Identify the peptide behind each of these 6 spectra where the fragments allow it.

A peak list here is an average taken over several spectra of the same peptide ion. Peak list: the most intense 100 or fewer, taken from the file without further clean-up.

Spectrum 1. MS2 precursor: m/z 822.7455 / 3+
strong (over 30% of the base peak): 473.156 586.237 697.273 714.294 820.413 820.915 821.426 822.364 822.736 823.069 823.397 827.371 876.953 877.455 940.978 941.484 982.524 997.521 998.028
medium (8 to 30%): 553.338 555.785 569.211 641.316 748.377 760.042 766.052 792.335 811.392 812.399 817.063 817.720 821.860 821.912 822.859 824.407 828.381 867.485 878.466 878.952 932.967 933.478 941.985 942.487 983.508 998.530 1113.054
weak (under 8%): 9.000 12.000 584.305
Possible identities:
  GDAN[Deamidated]NIQIGSGTNIQDNSLVHVAK	0.60
  GDANN[Deamidated]IQIGSGTNIQDNSLVHVAK	0.30
The doubt is over which residue is modified.
Fragment ions for the leading candidate:
- y(5), 553.338
- y(8), 867.485
- y(9), 982.524
- y(10)^2, 555.785
- y(14)^2, 748.377
- y(16)^2, 820.413
- y(17)^2, 876.953
- y(18)^2, 940.978
- y(19)^2, 997.521
- b(5), 473.156
- b(6), 586.237
- b(7), 714.294
- b(8), 827.371
- y(16)-H2O^2, 811.392
- b(6)-NH3, 569.211
- b(7)-NH3, 697.273
- prec-NH3^3, 817.063
- prec^3, 822.736
- y(16)^2 13C, 820.915
- y(16)^2 13C2, 821.426
- prec^3 13C, 823.069
- prec^3 13C2, 823.397
- b(8) 13C, 828.381
- y(17)^2 13C, 877.455
- y(18)^2 13C, 941.484
- y(18)^2 13C2, 941.985
- y(18)^2 13C3, 942.487
- y(19)^2 13C, 998.028
- y(19)^2 13C2, 998.530

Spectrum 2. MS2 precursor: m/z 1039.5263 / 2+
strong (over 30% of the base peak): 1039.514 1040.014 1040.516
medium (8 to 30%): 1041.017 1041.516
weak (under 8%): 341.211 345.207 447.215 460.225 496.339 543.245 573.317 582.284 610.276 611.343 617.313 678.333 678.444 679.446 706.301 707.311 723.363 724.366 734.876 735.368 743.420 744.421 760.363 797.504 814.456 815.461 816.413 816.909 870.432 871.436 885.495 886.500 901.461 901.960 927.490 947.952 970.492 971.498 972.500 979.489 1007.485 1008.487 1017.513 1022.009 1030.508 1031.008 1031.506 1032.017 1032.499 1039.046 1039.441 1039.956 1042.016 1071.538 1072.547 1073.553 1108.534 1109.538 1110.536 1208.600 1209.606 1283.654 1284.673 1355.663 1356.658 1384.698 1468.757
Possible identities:
  FEGLYLFHTPLGSGANQAR	0.90
Fragment ions:
- y(8), 760.363
- y(10), 970.492
- y(11), 1071.538
- y(12), 1208.600
- y(13), 1355.663
- y(13)^2, 678.333
- y(14), 1468.757
- y(14)^2, 734.876
- y(15)^2, 816.413
- y(17)^2, 901.461
- b(4), 447.215
- b(5), 610.276
- b(6), 723.363
- b(7), 870.432
- b(8), 1007.485
- b(9), 1108.534
- a(5), 582.284
- a(8), 979.489
- prec-H2O^2, 1030.508
- prec-NH3^2, 1031.008
- prec^2, 1039.514
- b(6) 13C, 724.366
- y(15)^2 13C, 816.909
- b(7) 13C, 871.436
- y(17)^2 13C, 901.960
- y(10) 13C, 971.498
- y(10) 13C2, 972.500
- b(8) 13C, 1008.487
- prec-NH3^2 13C, 1031.506
- prec-NH3^2 13C2, 1032.017
- prec^2 13C, 1040.014
- prec^2 13C2, 1040.516
- prec^2 13C3, 1041.017
- y(11) 13C, 1072.547
- y(11) 13C2, 1073.553
- b(9) 13C, 1109.538
- b(9) 13C2, 1110.536
- y(12) 13C, 1209.606
- y(13) 13C, 1356.658

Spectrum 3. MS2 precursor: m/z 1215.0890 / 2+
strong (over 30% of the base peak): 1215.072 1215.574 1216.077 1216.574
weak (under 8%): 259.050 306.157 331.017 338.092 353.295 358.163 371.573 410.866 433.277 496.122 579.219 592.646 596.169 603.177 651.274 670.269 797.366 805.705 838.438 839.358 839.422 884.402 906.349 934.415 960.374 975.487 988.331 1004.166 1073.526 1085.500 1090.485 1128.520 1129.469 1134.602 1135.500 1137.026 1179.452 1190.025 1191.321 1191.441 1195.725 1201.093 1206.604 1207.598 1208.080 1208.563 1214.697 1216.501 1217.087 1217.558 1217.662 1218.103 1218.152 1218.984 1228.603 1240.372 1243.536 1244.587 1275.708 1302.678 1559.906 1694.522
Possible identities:
  FLSIVYDHVINPGHWTEDMR	0.90
Fragment ions:
- y(2), 306.157
- y(5), 651.274
- y(9), 1128.520
- b(7), 838.438
- b(8), 975.487
- prec-NH3^2, 1206.604
- prec^2, 1215.072
- prec^2 13C, 1215.574
- prec^2 13C2, 1216.077
- prec^2 13C3, 1216.574

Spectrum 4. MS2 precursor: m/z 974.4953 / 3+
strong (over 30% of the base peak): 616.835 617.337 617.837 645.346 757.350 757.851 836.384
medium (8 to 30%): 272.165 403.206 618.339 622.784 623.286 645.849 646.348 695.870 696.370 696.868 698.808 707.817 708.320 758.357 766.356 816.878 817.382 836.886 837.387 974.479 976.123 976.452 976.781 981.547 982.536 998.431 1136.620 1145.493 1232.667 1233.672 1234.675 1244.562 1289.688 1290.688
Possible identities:
  GPADTEGALDAFVSTVTGPPGPSPIALMPR	0.90
Fragment ions:
- y(2), 272.165
- y(3), 403.206
- y(9), 981.547
- y(12), 1232.667
- y(12)^2, 616.835
- y(13), 1289.688
- y(13)^2, 645.346
- y(14)^2, 695.870
- b(11), 998.431
- b(12), 1145.493
- b(13), 1244.562
- prec^3, 974.479
- y(12)^2 13C, 617.337
- y(12)^2 13C2, 617.837
- y(12)^2 13C3, 618.339
- y(13)^2 13C, 645.849
- y(13)^2 13C2, 646.348
- y(14)^2 13C, 696.370
- y(14)^2 13C2, 696.868
- y(9) 13C, 982.536
- y(12) 13C, 1233.672
- y(12) 13C2, 1234.675
- y(13) 13C, 1290.688

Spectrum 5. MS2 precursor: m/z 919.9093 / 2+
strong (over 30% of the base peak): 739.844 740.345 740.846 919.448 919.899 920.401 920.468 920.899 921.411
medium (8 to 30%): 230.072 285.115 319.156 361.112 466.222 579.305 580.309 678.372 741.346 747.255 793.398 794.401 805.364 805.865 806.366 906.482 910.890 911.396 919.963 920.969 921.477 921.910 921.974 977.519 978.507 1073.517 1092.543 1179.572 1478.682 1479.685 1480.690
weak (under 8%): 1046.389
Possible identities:
  GGDMPDSSDAIDVLFDGK	0.99
Fragment ions:
- y(3), 319.156
- y(4), 466.222
- y(5), 579.305
- y(6), 678.372
- y(7), 793.398
- y(8), 906.482
- y(9), 977.519
- y(10), 1092.543
- y(11), 1179.572
- y(14), 1478.682
- y(14)^2, 739.844
- y(15)^2, 805.364
- b(3), 230.072
- b(4), 361.112
- b(8), 747.255
- b(11), 1046.389
- prec-H2O^2, 910.890
- prec^2, 919.899
- y(5) 13C, 580.309
- y(14)^2 13C, 740.345
- y(14)^2 13C2, 740.846
- y(14)^2 13C3, 741.346
- y(7) 13C, 794.401
- y(15)^2 13C, 805.865
- y(15)^2 13C2, 806.366
- prec-H2O^2 13C, 911.396
- prec^2 13C, 920.401
- prec^2 13C2, 920.899
- prec^2 13C3, 921.411
- y(9) 13C, 978.507
- y(14) 13C, 1479.685
- y(14) 13C2, 1480.690

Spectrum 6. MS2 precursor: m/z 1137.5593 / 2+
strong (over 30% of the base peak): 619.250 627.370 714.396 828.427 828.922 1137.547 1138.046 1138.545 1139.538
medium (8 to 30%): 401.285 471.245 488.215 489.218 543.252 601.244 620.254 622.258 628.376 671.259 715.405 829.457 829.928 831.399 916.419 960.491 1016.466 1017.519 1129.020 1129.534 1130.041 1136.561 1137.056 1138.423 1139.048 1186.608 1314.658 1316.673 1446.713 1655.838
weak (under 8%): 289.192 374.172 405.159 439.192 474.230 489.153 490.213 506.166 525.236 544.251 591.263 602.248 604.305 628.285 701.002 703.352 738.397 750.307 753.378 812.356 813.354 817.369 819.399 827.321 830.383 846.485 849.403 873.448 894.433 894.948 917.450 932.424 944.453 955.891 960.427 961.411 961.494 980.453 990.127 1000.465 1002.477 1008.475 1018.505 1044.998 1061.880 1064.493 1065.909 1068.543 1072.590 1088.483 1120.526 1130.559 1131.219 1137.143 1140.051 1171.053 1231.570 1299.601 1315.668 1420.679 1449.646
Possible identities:
  EIMNMPLMQNLMNSPELIR	0.99
Fragment ions:
- y(3), 401.285
- y(5), 627.370
- y(6), 714.396
- y(7), 828.427
- y(9), 1072.590
- y(10), 1186.608
- y(11), 1314.658
- y(14), 1655.838
- y(17)^2, 1016.466
- b(3), 374.172
- b(4), 488.215
- b(5), 619.250
- b(8), 960.427
- b(9), 1088.483
- y(14)-H2O^2, 819.399
- y(18)-NH3^2, 1064.493
- b(5)-H2O, 601.244
- b(7)-NH3, 812.356
- a(5), 591.263
- a(8), 932.424
- prec-NH3^2, 1129.020
- prec^2, 1137.547
- internal IMNM, 490.213
- b(4) 13C, 489.218
- b(5)-H2O 13C, 602.248
- b(5) 13C, 620.254
- y(5) 13C, 628.376
- y(6) 13C, 715.405
- b(7)-NH3 13C, 813.354
- prec-NH3^2 13C, 1129.534
- prec-NH3^2 13C2, 1130.041
- prec-NH3^2 13C3, 1130.559
- prec^2 13C, 1138.046
- prec^2 13C2, 1138.545
- prec^2 13C3, 1139.048
- y(11) 13C, 1315.668
- y(11) 13C2, 1316.673

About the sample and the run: The specimen is from Zea mays. MS2 fragmentation method: CID.